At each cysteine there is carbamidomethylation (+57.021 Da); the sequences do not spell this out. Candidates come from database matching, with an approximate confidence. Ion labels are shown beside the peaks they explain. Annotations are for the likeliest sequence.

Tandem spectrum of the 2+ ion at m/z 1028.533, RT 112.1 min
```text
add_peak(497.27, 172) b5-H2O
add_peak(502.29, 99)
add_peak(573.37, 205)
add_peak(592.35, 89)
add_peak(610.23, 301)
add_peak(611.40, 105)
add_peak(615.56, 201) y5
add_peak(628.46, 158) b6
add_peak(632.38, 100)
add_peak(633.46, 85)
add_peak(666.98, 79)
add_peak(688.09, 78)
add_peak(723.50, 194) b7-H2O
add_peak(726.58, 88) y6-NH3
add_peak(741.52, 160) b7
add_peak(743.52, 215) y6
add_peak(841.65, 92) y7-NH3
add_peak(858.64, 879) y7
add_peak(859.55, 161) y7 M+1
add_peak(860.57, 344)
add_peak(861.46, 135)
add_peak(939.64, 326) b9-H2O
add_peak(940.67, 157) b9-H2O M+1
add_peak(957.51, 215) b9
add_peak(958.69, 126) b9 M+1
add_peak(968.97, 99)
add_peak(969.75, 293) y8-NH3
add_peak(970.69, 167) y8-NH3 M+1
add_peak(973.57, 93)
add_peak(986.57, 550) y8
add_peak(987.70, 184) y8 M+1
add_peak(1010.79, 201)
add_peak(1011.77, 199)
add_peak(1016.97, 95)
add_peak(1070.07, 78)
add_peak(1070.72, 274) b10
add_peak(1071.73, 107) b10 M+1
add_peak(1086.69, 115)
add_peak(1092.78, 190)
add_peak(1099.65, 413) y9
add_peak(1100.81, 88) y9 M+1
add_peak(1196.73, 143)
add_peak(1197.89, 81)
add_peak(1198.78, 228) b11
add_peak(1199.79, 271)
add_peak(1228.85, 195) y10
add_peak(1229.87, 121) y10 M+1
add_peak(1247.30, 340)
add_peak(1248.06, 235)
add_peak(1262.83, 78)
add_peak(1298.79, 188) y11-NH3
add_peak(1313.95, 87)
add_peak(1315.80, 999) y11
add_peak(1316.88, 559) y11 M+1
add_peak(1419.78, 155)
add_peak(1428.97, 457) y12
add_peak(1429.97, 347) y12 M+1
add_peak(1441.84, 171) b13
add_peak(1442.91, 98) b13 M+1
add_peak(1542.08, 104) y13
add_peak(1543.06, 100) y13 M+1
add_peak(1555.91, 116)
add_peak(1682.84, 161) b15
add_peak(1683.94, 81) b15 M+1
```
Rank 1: EGAEQIISEIQN[Deamidated]QLQNLK
Match probability: 95%
Other possibilities: none found
Modified residues: deamidation on N12
Chemical formula: C87H146N24O33
Monoisotopic mass: 2055.0484 Da
Matched intensity: 68%
Backbone bonds with an ion: 10 of 17
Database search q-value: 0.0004
Protein match: Transition state regulatory protein AbrB (abrB, P08874)
Residues: 79-96
Residues the ladder does not order: E1-Q5, L14-Q15, N16-K18

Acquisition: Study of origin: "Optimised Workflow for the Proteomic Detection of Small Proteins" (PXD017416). Origin (species): Bacillus subtilis subsp. subtilis str. 168. Conditions of this sample: strain: 168 trp+; material: cells; extract: trypsin digest; method: LTQ Orbitrap Elite, CID. The protease used was trypsin. Acquired with CID fragmentation. Expect fragment mass errors of up to 0.5 m/z.